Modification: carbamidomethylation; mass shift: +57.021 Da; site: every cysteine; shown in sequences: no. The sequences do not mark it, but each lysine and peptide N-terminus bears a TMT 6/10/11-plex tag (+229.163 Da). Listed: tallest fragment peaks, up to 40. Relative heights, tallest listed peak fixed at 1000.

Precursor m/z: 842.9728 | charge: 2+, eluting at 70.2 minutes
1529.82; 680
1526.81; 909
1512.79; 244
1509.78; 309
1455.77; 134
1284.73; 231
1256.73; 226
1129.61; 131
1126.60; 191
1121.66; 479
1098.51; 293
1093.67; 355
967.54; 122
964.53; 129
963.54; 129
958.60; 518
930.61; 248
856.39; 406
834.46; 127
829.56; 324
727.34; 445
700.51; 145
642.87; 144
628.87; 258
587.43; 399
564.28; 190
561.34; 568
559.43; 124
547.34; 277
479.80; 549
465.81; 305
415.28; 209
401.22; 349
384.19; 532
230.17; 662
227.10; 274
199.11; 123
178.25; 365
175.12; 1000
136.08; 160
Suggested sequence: KLEEYYPER, very high, 99%
Calculated monoisotopic mass: 1683.9238 Da | Bond coverage: 7 of 8 | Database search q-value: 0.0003 | Protein match: Porphobilinogen deaminase (hemC, B8G2M2) | Organism: Desulfitobacterium hafniense | Measured neutral mass: 1683.931 Da | Order taken from the database: P7-E8
Assignments:
ion	m/z
Y immonium	136.08
y1	175.12
int PE-28	199.11
int PE	227.10
intact tag	230.17
y3-17	384.19
y3	401.22
b4^2	479.80
a1	559.43
b5^2	561.34
y4	564.28
b1	587.43
b6^2	642.87
b2	700.51
y5	727.34
b3	829.56
precursor-17^2	834.46
y6	856.39
a4	930.61
b4	958.60
a5	1093.67
y8	1098.51
b5	1121.66
a6	1256.73
b6	1284.73

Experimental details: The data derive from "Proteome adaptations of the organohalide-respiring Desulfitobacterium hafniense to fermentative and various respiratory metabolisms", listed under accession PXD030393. Sampled organism(s): Desulfitobacterium hafniense DCB-2. Digestion was done with trypsin. Acquisition details: instrument Orbitrap Fusion Lumos, fragmentation HCD.